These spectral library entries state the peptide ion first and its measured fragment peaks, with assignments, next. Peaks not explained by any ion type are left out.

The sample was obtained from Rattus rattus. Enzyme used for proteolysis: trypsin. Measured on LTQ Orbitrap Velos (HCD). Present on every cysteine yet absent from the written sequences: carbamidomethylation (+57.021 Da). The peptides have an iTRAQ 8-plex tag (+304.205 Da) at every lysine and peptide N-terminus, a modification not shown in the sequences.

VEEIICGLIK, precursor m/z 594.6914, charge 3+
102.055	53	imm E
133.043	124	imm C(cam)
171.113	10	internal GL
190.064	19	internal CG-CO
218.060	119	internal CG
241.082	16	internal EE-H2O
259.092	30	internal EE
274.120	15	internal IC
282.704	11	y2++
305.210	111	whole tag
331.144	139	internal ICG
376.283	54	a1
404.278	326	b1
444.223	12	internal IICG
451.315	445	y1
505.328	34	a2
533.320	316	b2
564.399	196	y2
634.368	130	a3
644.353	10	b3-H2O
662.363	999	b3
677.486	23	y3
734.506	55	y4
747.452	79	a4
757.435	22	b4-H2O
775.446	402	b4
860.526	12	a5
888.530	69	b5
894.542	18	y5
1048.567	15	b6
1105.587	37	b7
ID confidence: 99%

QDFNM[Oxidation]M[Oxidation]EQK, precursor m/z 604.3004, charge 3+
101.071	100	imm Q
305.210	351	whole tag
405.271	143	a1
433.268	999	b1
451.316	802	y1
531.267	235	b2-NH3
561.364	125	y2-H2O
562.347	392	y2-NH3
579.375	175	y2
667.371	204	a3
690.412	210	y3-H2O
695.364	478	b3
792.374	98	b4-NH3
809.407	776	b4
892.436	106	b5-CH4SO
956.440	93	b5
ID confidence: 99%

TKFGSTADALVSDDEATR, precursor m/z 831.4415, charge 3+
112.087	60	imm R-NH3
158.092	201	y1-NH3
173.092	79	internal TA
175.119	608	y1
185.130	43	internal AL
187.072	57	internal AD
203.067	62	internal SD
205.097	45	internal FG
245.077	88	internal DE
259.140	211	y2-NH3
276.167	92	y2
288.120	49	internal TAD
300.157	62	internal DAL
305.209	132	whole tag
316.112	46	internal DEA
318.094	104	internal SDD
330.178	70	y3-NH3
347.204	397	y3
406.255	136	b1
410.773	39	b2-H2O++
419.780	178	b2++
447.138	66	internal SDDE
458.236	117	y4-H2O
476.246	999	y4
493.314	148	b3++
521.827	89	b4++
556.335	99	b5-H2O++
565.344	74	b5++
574.247	72	y5-NH3
591.273	722	y5
606.859	96	b6-H2O++
615.865	98	b6++
651.385	88	b7++
699.892	132	b8-H2O++
700.384	58	b8-NH3++
706.299	101	y6
708.897	958	b8++
735.905	42	b9-NH3++
744.415	300	b9++
793.332	517	y7
892.401	397	y8
1005.486	138	y9
1006.505	51	y9 isotope
1076.521	372	y10
1191.550	82	y11
1262.566	42	y12
ID confidence: 99%

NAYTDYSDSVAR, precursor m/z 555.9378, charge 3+
112.087	11	imm R-NH3
136.076	999	imm Y
158.092	34	y1-NH3
175.119	153	y1
187.108	11	internal SV
189.087	16	internal TD-CO
199.071	11	internal TD-H2O
203.066	18	internal SD
207.113	17	internal AY-CO
217.082	45	internal TD
223.108	18	internal YS-CO
229.130	53	y2-NH3
235.108	13	internal AY
237.124	13	internal YT-CO
246.156	94	y2
247.108	14	internal YT-H2O
251.103	74	internal YS
265.119	19	internal YT
272.088	24	internal SDS-H2O
290.098	23	internal SDS
305.212	22	whole tag
328.199	10	y3-NH3
345.225	33	y3
391.259	19	a1
414.246	50	y4-H2O
419.253	506	b1
432.256	286	y4
462.295	160	a2
490.290	576	b2
529.273	22	y5-H2O
547.284	155	y5
616.305	28	y6-H2O
617.300	12	y6-H2O isotope
625.359	63	a3
634.316	315	y6
653.353	120	b3
736.390	15	b4-H2O
754.400	19	b4
779.368	35	y7-H2O
797.379	208	y7
851.417	27	b5-H2O
852.409	15	b5-NH3
869.428	133	b5
894.395	22	y8-H2O
912.406	109	y8
995.440	22	y9-H2O
1013.454	83	y9
ID confidence: 99%